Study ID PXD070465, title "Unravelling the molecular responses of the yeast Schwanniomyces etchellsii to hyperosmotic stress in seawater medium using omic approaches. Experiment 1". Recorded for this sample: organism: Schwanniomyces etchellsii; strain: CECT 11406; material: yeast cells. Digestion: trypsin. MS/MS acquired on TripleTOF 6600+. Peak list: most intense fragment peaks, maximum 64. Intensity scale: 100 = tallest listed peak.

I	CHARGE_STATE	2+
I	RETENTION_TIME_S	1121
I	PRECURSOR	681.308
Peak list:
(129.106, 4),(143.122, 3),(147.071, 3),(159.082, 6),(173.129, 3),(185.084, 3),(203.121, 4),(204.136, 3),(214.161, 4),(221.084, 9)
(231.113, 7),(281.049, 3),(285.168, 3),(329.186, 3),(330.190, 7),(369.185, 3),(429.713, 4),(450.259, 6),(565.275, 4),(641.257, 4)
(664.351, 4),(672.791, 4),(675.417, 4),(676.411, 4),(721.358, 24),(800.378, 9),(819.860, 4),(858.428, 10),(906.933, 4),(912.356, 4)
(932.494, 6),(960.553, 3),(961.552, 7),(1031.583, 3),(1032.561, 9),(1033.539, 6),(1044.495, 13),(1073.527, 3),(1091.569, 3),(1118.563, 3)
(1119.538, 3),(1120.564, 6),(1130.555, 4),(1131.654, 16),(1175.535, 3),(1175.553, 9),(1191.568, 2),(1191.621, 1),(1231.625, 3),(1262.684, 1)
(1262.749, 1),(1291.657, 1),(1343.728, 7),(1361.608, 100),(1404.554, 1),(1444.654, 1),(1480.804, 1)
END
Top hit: GEMWHGVDFQR
Est. probability: 99%
Not ruled out: none found
Modifications: none | Matched intensity: 47% | Cleavages seen: 7 of 10 | Neutral mass: 1360.601 Da | Order taken from the database: G1-E2, F9-R11
Matched peaks: 285.17 (y(2)-H2O), 429.71 (y(7)++), 565.28 (y(4)), 641.26 (b(5)), 664.35 (y(5)), 672.79 (parent-NH3++), 721.36 (y(6)), 858.43 (y(7)), 912.36 (b(8)), 1044.50 (y(8)), 1175.54 (y(9)), 1361.61 (parent)